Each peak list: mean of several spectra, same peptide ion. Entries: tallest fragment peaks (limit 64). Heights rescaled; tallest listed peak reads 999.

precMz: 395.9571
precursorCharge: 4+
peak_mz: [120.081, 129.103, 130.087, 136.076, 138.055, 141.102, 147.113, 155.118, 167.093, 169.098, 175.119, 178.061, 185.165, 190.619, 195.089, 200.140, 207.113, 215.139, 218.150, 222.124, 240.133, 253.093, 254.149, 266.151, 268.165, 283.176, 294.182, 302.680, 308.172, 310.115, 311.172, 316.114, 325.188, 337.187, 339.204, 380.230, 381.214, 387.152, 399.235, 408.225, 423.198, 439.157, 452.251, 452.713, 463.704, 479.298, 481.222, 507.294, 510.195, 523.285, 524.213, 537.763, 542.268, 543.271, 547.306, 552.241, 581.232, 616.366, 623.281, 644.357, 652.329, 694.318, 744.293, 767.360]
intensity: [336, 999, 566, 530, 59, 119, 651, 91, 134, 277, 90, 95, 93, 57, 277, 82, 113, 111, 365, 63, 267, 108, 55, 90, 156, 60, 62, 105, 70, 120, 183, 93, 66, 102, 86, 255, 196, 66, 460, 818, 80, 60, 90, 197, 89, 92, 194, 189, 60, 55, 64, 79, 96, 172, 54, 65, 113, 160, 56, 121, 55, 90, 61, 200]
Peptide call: E[Glu->pyro-Glu]KPAVLGHDEAAYAK
Reliability: confident
Modifications: cyclisation to pyroglutamate on E1
Formula: C71H109N19O22
Theoretical neutral mass: 1579.7995 Da
Stretches of unproven order: E1-K2
Identified fragments: y1-18 (129.103), y1-17 (130.087), Imm-Y (136.076), y1 (147.113), int GH-28 (167.093), b3^2 (169.098), int GH (195.089), y2-18 (200.140), y2 (218.150), b2-18 (222.124), b2 (240.133), int HD (253.093), b5^2 (254.149), int PAV (268.165), int LGH (308.172), int GHD (310.115), int DEA (316.114), b3 (337.187), b7^2 (339.204), a4 (380.230), y3 (381.214), int DEAA (387.152), b4 (408.225), int LGHD (423.198), int GHDE (439.157), y4 (452.251), y8^2 (452.713), a5 (479.298), y9^2 (481.222), b5 (507.294), y5 (523.285), y10^2 (537.763), y6 (652.329), y7 (767.360)

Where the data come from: Sample from Escherichia coli. Fragmentation: HCD.